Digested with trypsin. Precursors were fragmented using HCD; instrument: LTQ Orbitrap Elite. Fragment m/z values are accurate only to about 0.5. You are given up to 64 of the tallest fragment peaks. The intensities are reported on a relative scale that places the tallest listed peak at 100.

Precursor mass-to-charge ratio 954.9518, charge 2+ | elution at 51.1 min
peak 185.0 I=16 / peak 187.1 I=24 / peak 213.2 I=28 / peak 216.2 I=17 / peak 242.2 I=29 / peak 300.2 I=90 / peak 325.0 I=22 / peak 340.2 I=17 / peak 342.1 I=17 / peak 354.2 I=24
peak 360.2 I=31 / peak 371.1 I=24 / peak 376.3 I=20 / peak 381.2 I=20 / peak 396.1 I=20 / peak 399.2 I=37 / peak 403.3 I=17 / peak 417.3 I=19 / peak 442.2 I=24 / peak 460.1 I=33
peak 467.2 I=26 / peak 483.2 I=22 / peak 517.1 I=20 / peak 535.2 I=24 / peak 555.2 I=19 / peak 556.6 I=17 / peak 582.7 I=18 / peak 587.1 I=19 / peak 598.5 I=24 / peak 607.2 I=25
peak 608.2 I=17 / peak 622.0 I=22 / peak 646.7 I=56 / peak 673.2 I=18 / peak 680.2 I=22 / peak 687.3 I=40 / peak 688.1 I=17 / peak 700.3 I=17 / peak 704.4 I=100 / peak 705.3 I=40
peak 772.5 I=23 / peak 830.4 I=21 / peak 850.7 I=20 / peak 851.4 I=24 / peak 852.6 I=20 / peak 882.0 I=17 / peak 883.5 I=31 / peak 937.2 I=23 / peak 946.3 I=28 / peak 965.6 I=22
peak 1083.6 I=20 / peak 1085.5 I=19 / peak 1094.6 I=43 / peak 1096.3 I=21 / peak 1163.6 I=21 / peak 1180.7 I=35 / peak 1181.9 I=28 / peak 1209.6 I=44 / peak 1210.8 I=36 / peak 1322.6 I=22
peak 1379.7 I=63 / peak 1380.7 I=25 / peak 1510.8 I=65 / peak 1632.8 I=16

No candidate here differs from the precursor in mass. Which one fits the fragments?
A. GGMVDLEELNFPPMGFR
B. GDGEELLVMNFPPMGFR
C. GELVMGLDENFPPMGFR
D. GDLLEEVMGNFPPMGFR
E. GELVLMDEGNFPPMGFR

C = GELVMGLDENFPPMGFR.

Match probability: 0.99
Peak identities:
ion	m/z
b_2	187.1
b_3	300.2
b_4-H2O	381.2
b_4	399.2
y_8++	483.2
y_5	607.2
b_7	700.3
y_6	704.4
y_6 isotope	705.3
y_7	851.4
p-H2O++	946.3
y_8	965.6
y_9	1094.6
y_10	1209.6
y_11	1322.6
y_12	1379.7
y_12 isotope	1380.7
y_13	1510.8